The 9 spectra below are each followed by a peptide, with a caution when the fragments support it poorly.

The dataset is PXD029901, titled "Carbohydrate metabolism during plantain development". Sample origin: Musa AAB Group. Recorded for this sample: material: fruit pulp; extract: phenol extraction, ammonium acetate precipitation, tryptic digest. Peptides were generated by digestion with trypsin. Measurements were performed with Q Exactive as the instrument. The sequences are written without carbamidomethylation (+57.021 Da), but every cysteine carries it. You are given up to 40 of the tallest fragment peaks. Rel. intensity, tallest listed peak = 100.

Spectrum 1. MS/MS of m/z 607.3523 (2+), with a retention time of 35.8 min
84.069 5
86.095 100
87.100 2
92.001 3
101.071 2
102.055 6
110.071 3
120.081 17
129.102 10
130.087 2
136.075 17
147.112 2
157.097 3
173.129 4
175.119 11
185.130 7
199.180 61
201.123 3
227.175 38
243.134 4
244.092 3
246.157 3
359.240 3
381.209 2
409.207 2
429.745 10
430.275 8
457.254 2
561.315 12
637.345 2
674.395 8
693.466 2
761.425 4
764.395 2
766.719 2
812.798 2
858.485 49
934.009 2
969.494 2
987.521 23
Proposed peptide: not identified

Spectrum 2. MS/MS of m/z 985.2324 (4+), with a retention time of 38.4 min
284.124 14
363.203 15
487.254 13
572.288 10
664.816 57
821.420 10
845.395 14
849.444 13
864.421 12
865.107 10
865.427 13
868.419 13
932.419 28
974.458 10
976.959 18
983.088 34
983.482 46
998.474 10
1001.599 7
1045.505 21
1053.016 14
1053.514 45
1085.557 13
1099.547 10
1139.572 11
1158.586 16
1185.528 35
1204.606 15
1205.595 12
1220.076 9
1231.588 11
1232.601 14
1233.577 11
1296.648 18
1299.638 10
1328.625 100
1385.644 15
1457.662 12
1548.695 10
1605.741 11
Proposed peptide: unidentified

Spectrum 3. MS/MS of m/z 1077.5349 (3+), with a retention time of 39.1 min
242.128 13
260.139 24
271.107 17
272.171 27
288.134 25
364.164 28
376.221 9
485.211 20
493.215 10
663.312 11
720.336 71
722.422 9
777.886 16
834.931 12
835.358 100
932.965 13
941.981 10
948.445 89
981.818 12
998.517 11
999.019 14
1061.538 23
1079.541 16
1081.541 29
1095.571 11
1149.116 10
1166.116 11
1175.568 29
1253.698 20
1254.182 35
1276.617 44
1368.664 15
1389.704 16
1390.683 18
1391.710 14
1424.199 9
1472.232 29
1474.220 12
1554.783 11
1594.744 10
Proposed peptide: unassigned

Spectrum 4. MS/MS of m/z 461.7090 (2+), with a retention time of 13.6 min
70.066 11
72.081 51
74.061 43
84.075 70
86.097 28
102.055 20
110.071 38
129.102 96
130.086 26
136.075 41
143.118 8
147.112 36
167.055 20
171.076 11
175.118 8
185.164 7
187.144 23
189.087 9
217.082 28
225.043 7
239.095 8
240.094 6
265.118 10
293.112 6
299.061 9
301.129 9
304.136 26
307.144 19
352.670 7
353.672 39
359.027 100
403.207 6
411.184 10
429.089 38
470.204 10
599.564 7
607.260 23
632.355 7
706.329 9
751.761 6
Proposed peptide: unassigned

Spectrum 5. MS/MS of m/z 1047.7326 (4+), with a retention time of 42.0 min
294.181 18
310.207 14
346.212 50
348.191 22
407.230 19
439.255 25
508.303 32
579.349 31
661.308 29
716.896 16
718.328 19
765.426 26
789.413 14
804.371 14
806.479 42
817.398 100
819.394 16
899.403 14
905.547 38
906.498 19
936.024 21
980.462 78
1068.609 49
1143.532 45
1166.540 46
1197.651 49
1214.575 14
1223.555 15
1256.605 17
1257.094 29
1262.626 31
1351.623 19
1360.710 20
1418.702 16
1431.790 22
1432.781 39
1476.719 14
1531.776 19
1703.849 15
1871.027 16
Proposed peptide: no reliable match

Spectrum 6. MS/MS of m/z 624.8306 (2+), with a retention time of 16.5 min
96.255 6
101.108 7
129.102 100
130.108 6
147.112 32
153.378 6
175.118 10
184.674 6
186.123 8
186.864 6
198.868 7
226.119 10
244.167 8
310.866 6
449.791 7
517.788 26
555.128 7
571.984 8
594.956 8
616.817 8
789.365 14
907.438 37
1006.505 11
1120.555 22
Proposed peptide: no peptide assigned

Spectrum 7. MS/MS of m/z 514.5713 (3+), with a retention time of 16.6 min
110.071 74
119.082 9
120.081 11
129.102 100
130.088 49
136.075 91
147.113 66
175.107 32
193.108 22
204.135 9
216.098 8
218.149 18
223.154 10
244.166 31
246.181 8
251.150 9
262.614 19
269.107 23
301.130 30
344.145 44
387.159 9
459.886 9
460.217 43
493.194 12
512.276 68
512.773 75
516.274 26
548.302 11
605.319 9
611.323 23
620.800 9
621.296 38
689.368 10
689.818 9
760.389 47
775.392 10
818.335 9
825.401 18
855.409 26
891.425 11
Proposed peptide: unidentified

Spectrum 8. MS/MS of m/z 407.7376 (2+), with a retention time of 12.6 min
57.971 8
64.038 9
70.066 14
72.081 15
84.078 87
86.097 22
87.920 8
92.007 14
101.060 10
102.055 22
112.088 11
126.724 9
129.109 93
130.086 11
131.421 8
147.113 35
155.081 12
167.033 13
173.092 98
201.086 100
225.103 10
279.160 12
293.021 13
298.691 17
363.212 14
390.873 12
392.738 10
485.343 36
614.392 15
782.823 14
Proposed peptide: AEEPLKK, 0.50
Labelled peaks: 201.086 is b2; 173.092 is a2; 485.343 is y4; 147.113 is y1; 86.097 is immonium L/I; 102.055 is immonium E; 298.691 is y5-H2O²⁺; 614.392 is y5; 70.066 is immonium P; 363.212 is y6-H2O²⁺; 130.086 is y1-NH3

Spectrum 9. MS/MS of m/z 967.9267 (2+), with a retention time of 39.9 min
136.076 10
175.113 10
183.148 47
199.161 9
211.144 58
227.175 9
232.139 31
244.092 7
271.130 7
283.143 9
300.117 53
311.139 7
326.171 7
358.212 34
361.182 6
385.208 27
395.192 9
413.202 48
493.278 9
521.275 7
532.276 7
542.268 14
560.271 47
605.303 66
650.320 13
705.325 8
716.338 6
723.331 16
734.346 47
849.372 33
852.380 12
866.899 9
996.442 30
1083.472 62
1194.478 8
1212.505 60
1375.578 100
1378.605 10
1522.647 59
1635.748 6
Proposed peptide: no confident match